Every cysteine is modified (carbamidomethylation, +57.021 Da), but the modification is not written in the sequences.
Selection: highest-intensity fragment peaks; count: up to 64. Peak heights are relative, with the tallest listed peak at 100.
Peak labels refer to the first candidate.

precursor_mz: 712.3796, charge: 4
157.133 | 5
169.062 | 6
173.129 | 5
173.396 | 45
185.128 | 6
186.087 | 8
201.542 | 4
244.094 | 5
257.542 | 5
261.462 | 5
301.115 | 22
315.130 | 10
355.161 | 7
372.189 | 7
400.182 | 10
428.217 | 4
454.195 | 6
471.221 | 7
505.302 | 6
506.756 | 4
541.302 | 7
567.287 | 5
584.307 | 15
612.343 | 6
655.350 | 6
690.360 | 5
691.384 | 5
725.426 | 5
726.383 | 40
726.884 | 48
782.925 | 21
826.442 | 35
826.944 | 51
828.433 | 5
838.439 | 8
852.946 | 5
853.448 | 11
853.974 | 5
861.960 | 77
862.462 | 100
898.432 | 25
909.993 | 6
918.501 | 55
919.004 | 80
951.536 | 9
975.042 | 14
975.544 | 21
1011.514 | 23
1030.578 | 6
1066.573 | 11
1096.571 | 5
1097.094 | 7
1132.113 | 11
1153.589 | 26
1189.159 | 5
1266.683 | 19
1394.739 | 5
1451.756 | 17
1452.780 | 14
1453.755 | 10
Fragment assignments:
- y4, 505.30
- y5 +W, 691.38
- y6 +F, 838.44
- y7 +I, 951.54
- y8 +D, 1066.57
- y9 +S, 1153.59
- y10 +I, 1266.68
- y11 +Q, 1394.74
- y12 +G, 1451.76
- y12^2, 726.38
- y13^2 +I, 782.93
- y14^2 +S, 826.44
- y15^2 +A, 861.96
- y16^2 +L, 918.50
- y17^2 +L, 975.04
- y19^2 +DQ, 1096.57
- y20^2 +A, 1132.11
- b2 +AN, 186.09
- b3 +D, 301.12
- b4 +V, 400.18
- b5 +A, 471.22
- b6 +I, 584.31
- b7 +A, 655.35
- b9 +DQ, 898.43
- b10 +L, 1011.51
- b15, 1452.78
- y15-H2O^2, 852.95
- y15-NH3^2, 853.45
- y16-NH3^2, 909.99
- b2-NH3, 169.06
- b5-NH3, 454.20
- b6-NH3, 567.29
- a4, 372.19
- int. AI-CO, 157.13
- int. AI, 185.13
- int. DQ, 244.09
- int. ADQ, 315.13
- int. IADQ, 428.22
- y12^2 isotope, 726.88
- y14^2 isotope, 826.94
- y15^2 isotope, 862.46
- y16^2 isotope, 919.00
- y17^2 isotope, 975.54
Peptide: ANDVAIADQLLASIGQISDIFWETKK (0.99)
PTMs: none; Formula: C128H204N32O41; Theoretical neutral mass: 2845.4862 Da; Backbone bonds with an ion: 20 of 25; Protein's organism: Ferrimicrobium acidiphilum; Neutral mass: 2845.489 Da

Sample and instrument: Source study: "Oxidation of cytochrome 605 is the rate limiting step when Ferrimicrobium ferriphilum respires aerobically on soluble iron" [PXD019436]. This one is from Ferrimicrobium acidiphilum DSM 19497. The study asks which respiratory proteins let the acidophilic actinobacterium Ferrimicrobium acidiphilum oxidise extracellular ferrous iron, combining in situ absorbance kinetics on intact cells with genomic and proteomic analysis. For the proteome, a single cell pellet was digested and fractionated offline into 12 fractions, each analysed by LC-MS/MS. Conditions of this sample: run type: fraction series; strain: DSM 19497; material: cells; fraction: basic reverse phase fraction 01. Proteolytic enzyme: trypsin. Spectra from Orbitrap Fusion, fragmentation method HCD.